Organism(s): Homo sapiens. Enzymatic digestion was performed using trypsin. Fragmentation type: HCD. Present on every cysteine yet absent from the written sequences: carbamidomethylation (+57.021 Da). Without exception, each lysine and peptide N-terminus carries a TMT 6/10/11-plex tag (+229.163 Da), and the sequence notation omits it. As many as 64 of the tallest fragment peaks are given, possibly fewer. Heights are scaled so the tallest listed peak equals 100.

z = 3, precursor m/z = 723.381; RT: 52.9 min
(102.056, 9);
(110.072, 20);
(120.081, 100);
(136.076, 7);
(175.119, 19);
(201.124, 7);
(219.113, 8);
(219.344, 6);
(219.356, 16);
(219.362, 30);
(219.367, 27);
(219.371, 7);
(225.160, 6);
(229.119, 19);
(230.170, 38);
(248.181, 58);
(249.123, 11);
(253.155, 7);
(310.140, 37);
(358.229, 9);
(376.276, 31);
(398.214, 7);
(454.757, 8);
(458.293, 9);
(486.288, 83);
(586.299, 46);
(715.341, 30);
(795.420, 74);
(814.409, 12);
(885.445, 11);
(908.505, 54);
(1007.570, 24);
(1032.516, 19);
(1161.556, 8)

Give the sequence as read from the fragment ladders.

With a charge of 3+, the precursor at m/z 723.381 amounts to 2167.121 Da as a neutral molecule.

y-ion series, C-terminus onward, starting at 19.018 (water plus a proton):
y1 175.119: +156.101 = R
y? 586.299: +411.180 = a stretch of undetermined residues
y? 715.341: +129.042 = E
y? 814.409: +99.068 = V
y? 885.445: +71.036 = A
y? 1032.516: +147.071 = F
y? 1161.556: +129.040 = E
Taking the last y ion from MH+ leaves 1006.57 = a stretch of undetermined residues

Reading the b ions from the N-terminus, with a proton (1.007) as the start:
b1 358.229: +357.222 = Q with the terminal +229.16
b2 486.288: +128.059 = Q
b? 795.420: +309.132 = a stretch of undetermined residues
b? 908.505: +113.085 = L/I
b? 1007.570: +99.065 = V

Sequence with mass gaps: QQ[309.132 Da]LVEFAVE[411.180 Da]R. Leu and Ile weigh the same, so both are written L.

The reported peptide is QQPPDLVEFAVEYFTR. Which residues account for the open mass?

PPD weighs 309.132, for the gap of 309.132.
YFT weighs 411.179, for the gap of 411.180.
The whole peptide comes to 2167.115 Da, against 2167.121 measured.

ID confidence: almost certain
Fragment annotation:
* 175.119 = y1+
* 586.299 = y4+
* 715.341 = y5+
* 814.409 = y6+
* 885.445 = y7+
* 1032.516 = y8+
* 1161.556 = y9+
* 358.229 = b1+
* 486.288 = b2+
* 795.420 = b5+
* 908.505 = b6+
* 1007.570 = b7+
* 458.293 = a2+
* 201.124 = int(DL-CO)
* 219.113 = int(FA)
* 229.119 = int(DL)
* 249.123 = int(FT)
* 310.140 = int(PPD)
* 102.056 = imm. E
* 120.081 = imm. F
* 136.076 = imm. Y
* 230.170 = whole tag